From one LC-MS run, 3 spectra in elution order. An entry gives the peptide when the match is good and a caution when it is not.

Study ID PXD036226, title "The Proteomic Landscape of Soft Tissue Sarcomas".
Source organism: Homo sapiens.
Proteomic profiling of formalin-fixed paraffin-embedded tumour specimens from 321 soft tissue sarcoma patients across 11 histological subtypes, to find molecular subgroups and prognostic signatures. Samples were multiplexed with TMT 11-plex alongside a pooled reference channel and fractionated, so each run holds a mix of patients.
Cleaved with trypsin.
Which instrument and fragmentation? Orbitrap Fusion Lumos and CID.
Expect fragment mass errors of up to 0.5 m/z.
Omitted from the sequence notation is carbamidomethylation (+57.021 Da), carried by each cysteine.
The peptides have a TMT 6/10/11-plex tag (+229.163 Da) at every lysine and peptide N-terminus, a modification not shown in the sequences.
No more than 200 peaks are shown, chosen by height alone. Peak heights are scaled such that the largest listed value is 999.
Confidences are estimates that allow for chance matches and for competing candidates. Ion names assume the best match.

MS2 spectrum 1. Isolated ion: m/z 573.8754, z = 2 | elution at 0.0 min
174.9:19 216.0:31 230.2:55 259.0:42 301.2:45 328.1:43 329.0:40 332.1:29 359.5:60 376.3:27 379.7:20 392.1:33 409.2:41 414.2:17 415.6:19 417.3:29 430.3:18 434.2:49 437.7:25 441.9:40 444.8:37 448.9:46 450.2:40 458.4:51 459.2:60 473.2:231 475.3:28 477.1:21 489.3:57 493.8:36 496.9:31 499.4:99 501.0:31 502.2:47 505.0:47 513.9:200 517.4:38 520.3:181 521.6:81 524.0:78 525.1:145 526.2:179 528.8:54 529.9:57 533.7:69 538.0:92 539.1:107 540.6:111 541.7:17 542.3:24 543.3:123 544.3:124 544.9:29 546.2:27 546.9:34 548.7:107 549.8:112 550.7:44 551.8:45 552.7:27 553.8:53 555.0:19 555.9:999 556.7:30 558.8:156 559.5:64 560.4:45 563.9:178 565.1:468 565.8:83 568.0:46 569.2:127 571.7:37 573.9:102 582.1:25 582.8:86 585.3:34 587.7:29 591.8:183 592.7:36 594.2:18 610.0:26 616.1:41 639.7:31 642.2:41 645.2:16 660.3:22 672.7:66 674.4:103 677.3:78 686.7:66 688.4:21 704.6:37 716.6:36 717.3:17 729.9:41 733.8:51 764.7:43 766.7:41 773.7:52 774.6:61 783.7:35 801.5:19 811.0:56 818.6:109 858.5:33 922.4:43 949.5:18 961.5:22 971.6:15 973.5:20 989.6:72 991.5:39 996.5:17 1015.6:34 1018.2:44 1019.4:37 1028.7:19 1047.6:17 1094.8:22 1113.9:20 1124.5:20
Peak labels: no ion series assigned
Assignment: not identified

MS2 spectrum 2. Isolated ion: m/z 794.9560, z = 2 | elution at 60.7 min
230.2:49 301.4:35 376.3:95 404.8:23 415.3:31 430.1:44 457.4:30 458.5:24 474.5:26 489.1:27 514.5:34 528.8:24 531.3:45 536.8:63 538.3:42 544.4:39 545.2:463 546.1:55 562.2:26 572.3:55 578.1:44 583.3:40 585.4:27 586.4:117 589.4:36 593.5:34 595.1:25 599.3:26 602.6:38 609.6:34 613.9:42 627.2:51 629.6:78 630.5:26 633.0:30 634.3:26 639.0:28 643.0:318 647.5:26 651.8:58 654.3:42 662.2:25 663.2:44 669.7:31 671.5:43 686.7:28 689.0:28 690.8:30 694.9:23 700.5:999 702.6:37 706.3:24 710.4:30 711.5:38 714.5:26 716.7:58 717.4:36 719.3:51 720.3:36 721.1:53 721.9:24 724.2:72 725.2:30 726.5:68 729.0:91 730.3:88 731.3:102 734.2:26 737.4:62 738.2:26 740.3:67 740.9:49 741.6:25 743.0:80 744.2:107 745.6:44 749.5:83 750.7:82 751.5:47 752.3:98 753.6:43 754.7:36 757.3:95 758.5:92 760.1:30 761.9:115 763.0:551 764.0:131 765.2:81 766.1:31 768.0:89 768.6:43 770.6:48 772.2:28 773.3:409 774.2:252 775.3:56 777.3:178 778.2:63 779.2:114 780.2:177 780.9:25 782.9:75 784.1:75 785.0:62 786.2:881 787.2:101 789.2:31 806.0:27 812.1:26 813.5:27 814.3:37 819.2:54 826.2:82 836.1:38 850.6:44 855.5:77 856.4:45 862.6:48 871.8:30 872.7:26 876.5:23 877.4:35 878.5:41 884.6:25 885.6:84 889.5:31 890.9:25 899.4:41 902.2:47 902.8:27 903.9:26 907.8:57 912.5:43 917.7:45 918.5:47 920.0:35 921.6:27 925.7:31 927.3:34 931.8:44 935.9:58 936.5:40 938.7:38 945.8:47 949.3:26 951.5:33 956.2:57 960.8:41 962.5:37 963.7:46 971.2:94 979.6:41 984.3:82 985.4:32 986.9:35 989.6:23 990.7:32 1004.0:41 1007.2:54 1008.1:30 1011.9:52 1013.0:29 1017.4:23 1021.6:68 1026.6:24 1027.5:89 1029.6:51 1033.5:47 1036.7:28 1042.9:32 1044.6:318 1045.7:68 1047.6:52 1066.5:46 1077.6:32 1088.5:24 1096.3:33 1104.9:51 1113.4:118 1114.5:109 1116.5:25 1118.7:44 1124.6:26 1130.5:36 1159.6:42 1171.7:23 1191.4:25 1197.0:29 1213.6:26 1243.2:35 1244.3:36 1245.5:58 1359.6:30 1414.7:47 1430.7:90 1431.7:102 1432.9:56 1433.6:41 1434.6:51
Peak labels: no ion series assigned
Assignment: not identified

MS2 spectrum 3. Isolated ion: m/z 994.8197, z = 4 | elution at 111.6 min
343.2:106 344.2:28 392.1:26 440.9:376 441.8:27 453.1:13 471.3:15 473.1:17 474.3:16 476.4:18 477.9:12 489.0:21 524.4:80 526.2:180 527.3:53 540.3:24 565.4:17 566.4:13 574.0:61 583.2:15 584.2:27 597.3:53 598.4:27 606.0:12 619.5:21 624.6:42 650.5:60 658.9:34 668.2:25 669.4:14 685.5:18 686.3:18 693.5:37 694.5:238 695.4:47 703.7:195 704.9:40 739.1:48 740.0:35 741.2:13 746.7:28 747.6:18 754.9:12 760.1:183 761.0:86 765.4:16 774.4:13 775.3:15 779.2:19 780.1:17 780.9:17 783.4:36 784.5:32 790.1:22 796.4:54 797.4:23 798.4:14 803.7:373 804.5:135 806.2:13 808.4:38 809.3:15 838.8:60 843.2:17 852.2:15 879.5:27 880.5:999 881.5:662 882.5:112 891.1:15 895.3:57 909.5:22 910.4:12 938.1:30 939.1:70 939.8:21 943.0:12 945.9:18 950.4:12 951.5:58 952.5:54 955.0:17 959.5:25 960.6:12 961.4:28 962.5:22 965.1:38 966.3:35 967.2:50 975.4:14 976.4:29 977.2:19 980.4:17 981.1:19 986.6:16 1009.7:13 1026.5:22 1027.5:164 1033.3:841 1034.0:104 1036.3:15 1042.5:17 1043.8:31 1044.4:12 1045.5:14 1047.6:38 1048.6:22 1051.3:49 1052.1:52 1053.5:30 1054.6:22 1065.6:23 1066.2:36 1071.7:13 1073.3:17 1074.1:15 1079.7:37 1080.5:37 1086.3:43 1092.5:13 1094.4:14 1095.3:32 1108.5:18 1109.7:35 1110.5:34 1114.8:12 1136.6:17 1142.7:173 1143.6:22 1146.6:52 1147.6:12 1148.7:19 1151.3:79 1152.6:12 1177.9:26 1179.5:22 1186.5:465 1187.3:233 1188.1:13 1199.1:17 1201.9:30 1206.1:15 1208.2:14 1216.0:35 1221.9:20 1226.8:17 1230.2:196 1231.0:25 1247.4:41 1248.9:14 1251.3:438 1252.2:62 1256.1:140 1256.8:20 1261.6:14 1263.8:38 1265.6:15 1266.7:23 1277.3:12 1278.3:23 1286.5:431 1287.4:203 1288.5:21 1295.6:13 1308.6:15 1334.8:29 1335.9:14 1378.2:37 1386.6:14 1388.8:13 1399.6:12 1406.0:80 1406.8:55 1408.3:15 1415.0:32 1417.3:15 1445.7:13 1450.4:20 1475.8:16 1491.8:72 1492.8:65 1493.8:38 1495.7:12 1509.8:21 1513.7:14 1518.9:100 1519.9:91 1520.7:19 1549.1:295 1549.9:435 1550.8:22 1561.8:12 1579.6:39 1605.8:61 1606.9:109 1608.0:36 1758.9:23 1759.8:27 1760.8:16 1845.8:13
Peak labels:
783.4	y(6)
880.5	y(7)
440.9	y(7)^2+
951.5	y(8)
1079.7	y(9)
1186.5	y(23)^2+
1230.2	y(24)^2+
343.2	b(1)
693.5	b(5)
808.4	b(6)
976.4	b(8)
1047.6	b(9)
1146.6	b(10)
1518.9	b(14)
760.1	b(14)^2+
1605.8	b(15)
803.7	b(15)^2+
1549.1	b(31)^2+
703.7	y(13)^2+ or b(13)^2+
1286.5	y(25)^2+ or b(25)^2+
1406.0	y(13) or b(13)
809.3	b(6) isotope
881.5	y(7) isotope
1048.6	b(9) isotope
1147.6	b(10) isotope
1519.9	b(14) isotope
Assignment: LPPGVDPAAVTSALSPEGVLSIQAAPASAQAPPPAAAK
Probability correct: 0.99